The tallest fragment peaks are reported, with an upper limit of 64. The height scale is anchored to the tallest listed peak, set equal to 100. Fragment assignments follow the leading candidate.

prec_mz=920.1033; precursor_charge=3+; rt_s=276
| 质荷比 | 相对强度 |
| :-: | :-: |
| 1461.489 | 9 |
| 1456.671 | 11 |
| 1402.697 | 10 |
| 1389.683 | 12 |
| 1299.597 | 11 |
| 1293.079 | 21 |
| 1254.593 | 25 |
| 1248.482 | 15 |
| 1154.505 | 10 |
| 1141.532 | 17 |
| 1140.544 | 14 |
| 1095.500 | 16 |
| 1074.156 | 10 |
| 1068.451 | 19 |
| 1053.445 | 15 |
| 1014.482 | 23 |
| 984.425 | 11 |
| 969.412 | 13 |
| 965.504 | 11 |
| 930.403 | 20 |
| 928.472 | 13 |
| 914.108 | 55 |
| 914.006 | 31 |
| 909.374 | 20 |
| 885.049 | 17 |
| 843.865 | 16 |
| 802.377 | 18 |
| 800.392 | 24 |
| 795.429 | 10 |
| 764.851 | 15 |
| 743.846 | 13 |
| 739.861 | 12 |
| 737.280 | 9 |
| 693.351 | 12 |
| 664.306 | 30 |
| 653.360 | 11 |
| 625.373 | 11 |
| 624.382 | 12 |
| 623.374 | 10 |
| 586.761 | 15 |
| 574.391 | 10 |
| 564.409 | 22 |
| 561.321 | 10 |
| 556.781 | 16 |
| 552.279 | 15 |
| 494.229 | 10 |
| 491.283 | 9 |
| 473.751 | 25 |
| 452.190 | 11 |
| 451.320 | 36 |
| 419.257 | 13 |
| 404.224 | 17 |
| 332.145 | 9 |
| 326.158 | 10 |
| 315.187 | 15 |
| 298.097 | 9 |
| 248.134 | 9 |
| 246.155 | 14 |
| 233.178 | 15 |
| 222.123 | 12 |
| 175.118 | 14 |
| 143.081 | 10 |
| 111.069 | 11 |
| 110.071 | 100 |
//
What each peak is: [(451.320, "y1"), (564.409, "y2"), (552.279, "b2"), (802.377, "b4"), (664.306, "b9²⁺"), (1154.505, "b17²⁺"), (1095.500, "y16-NH3²⁺"), (1456.671, "b10-H2O"), (843.865, "b12-H2O²⁺"), (914.108, "precursor-H2O³⁺"), (332.145, "internal ETT"), (110.071, "Imm-H")]
Top candidate: [TMTpro]-SC[Carbamidomethyl]SYDATTHFETTC[Carbamidomethyl]NDIK[TMTpro] - weak, 55%

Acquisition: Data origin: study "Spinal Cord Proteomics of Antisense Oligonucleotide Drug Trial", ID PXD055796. Sample species: Homo sapiens. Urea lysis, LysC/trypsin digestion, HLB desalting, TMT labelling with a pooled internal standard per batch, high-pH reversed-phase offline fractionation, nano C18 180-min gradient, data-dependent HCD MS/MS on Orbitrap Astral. The digestion used trypsin. Run on Orbitrap Astral, fragmented with HCD.